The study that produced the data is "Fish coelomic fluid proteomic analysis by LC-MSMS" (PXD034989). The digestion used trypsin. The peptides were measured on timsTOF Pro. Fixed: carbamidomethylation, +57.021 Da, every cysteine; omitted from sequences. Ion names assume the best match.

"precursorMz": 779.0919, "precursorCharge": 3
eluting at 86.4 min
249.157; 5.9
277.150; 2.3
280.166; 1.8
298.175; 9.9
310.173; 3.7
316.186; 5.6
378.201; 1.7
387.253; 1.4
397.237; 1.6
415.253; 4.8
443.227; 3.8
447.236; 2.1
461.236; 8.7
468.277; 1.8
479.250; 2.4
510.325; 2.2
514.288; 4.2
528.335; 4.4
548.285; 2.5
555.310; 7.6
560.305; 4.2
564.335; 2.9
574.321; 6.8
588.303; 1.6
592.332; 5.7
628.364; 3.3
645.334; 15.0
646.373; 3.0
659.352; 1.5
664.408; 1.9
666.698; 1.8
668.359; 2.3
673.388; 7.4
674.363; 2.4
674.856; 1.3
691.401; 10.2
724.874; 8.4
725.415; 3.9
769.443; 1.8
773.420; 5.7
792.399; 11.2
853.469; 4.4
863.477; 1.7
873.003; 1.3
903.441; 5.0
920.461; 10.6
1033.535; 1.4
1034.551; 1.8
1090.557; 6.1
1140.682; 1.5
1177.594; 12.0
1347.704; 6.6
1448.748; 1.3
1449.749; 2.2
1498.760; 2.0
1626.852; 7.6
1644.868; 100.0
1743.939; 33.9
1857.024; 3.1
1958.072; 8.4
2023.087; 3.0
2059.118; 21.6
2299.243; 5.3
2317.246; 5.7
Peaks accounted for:
a2	249.16
b2	277.15
int(PVT-H2O)	280.17
int(PVT)	298.18
y2	310.17
int(LTT)	316.19
b3	378.20
int(TTLV)	415.25
y3	447.24
b4-H2O	461.24
int(PVTGL)	468.28
b4	479.25
y4	548.29
int(PVTGLS)	555.31
a5	564.34
b5-H2O	574.32
b5	592.33
y5	645.33
b6-H2O	673.39
b6	691.40
y13^2	724.87
parent-NH3^3	773.42
y6	792.40
y16-H2O^2	863.48
y7-NH3	903.44
y7	920.46
y8	1033.54
y9	1090.56
y10	1177.59
y12	1347.70
y13	1448.75
y13 13C	1449.75
y15-H2O	1626.85
y15	1644.87
y16	1743.94
y17	1857.02
y18	1958.07
y19	2059.12
Putative peptide: YLTTLVPVTGLSGLQFPTHYK (prob. 0.99)
Molecular formula: C111H171N25O30
Calculated monoisotopic mass: 2334.2624 Da
Observed mass: 2334.254 Da
Order not fixed by the main ion series: Y1-L2, P7-V8, G10-L11, Y20-K21